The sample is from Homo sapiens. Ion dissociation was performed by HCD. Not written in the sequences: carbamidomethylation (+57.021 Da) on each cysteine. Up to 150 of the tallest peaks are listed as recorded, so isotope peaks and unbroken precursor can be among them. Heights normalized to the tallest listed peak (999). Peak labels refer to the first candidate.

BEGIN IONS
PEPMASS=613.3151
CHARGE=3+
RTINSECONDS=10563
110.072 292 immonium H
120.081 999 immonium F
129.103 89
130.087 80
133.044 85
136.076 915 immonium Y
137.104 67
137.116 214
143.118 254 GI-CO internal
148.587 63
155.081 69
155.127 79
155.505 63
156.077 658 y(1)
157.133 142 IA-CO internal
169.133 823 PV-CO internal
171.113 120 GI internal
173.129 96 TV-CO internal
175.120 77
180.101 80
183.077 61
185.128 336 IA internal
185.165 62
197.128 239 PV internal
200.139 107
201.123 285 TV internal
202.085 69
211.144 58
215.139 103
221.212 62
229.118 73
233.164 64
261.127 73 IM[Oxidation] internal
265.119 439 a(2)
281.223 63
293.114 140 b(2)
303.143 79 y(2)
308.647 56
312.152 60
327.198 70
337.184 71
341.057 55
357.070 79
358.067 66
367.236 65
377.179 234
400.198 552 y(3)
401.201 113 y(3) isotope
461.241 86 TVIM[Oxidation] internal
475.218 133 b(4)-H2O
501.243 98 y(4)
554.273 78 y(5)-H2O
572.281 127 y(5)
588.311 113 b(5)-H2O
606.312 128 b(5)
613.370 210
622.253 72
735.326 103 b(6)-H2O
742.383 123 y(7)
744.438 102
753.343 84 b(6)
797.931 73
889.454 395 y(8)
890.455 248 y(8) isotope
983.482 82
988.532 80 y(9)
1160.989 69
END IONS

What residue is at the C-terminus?
Residue: histidine (H).

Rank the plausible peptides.
YETVIM[Oxidation]PVFGIATPFH
P(correct): 99%
Also possible: nothing close

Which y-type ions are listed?
y1, y2, y3, y4, y5, y7, y8 and y9.

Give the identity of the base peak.
Identity of m/z 120.081: immonium F - the immonium ion of phenylalanine.

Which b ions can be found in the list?
b2, b5 and b6.